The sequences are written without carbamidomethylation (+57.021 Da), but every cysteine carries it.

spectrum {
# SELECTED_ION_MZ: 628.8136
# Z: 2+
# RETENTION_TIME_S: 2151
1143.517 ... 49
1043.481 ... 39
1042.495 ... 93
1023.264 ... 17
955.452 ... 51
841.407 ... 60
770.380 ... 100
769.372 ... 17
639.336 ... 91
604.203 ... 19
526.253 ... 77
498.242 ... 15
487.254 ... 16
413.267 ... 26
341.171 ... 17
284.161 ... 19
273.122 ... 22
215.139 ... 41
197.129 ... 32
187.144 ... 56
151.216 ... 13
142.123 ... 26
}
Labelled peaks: 341.171 (y2 +CR[Label:13C(6)]), 526.253 (y4 +NA), 639.336 (y5 +I), 770.380 (y6 +M), 841.407 (y7 +A), 955.452 (y8 +N), 1042.495 (y9 +S), 1143.517 (y10 +T), 215.139 (b2 +IT), 487.254 (b5 +SNA), 197.129 (b2-18), 284.161 (b3-18), 187.144 (a2), 273.122 (SNA internal)
Proposed peptide: ITSNAMINACR[Label:13C(6)] (confidence 99%)
PTMs: a heavy SILAC label on R11
Mass error: +1.4 ppm
Backbone bonds with an ion: 8 of 10
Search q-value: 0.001

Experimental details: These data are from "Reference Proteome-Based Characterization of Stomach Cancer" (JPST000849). The sample material stems from Homo sapiens. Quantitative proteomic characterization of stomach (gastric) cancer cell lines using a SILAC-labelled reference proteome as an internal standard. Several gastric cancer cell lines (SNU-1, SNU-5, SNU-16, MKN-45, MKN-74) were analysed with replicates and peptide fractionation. The enzyme used for digestion was trypsin. The spectra come from Q Exactive, and fragmentation was by HCD.